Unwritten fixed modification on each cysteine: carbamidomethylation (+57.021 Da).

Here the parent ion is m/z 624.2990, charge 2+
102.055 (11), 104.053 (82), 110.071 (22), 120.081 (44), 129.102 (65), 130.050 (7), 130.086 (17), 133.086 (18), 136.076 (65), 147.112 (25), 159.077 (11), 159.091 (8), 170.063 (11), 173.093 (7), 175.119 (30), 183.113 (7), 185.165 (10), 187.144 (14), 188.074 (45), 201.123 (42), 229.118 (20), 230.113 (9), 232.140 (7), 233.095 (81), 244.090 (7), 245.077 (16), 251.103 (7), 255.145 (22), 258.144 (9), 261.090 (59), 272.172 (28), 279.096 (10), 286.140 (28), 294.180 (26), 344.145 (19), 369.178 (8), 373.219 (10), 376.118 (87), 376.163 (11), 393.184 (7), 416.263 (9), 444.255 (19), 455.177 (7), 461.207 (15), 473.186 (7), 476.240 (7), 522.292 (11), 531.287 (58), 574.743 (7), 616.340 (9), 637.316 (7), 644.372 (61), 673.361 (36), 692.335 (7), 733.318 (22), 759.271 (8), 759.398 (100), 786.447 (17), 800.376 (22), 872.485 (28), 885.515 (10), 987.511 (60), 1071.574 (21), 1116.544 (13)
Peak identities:
- 104.053: M immonium
- 159.077: int SA
- 173.093: int AT
- 175.119: y1
- 183.113: int LS-H2O
- 201.123: int LS
- 229.118: int DI
- 233.095: a2
- 245.077: int Q[Deamidated]D
- 255.145: y2-NH3
- 261.090: b2
- 272.172: y2
- 344.145: int DID
- 373.219: y3
- 376.118: b3
- 444.255: y4
- 473.186: int Q[Deamidated]DID
- 531.287: y5
- 644.372: y6
- 759.398: y7
- 872.485: y8
- 987.511: y9
- 1116.544: y10
Assignment: MQ[Deamidated]DIDLSATPR
Probability: 99%
Runners-up: n/a
Theoretical neutral mass: 1246.5864 Da | Precursor error: -2.3 ppm | Intensity explained: 55% | Bonds covered: 10 of 10 | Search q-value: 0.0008 | Residues the ladder does not order: none

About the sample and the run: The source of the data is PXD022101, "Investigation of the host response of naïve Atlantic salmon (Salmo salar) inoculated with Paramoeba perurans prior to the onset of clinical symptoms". Taxonomy: Salmo salar. Experimental condition: material: blood serum. The enzyme used for digestion was trypsin. Instrument: Q Exactive (fragmentation by HCD).